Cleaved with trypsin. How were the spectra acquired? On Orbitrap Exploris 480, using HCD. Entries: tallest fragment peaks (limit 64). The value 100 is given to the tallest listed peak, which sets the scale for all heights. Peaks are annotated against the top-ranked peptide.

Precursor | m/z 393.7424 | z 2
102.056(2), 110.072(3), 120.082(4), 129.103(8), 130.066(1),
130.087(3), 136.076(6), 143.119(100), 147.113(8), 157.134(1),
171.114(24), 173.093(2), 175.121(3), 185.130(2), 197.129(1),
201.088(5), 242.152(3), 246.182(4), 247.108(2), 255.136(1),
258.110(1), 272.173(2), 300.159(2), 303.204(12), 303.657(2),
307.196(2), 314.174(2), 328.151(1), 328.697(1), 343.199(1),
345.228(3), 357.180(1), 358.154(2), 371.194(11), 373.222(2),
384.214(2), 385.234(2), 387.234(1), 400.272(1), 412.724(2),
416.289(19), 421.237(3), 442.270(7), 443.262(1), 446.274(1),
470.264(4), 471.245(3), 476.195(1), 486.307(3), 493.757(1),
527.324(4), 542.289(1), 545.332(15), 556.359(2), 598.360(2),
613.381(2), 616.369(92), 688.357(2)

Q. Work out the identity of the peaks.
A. 102.056 imm(E); 129.103 y1-H2O; 130.087 y1-NH3; 143.119 a2; 147.113 y1; 157.134 LA-CO internal; 171.114 b2; 173.093 AE-CO internal; 185.130 LA internal; 201.088 AE internal; 242.152 b3; 246.182 y2; 300.159 ELG internal; 303.204 y3; 314.174 LAE internal; 343.199 a4; 371.194 b4; 416.289 y4; 527.324 y5-H2O; 545.332 y5; 598.360 y6-H2O; 616.369 y6

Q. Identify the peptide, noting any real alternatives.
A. {"GLAELGVK": 0.99}

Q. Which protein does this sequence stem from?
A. UDP-N-acetylglucosamine 1-carboxyvinyltransferase (murA, A0A8S0Y4E0), residues 131 to 138.

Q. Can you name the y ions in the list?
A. y1, y2, y3, y4, y5 and y6.

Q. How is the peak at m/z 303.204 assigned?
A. Peak m/z 303.204 -> y3: the last 3 residues (GVK), charge 1+.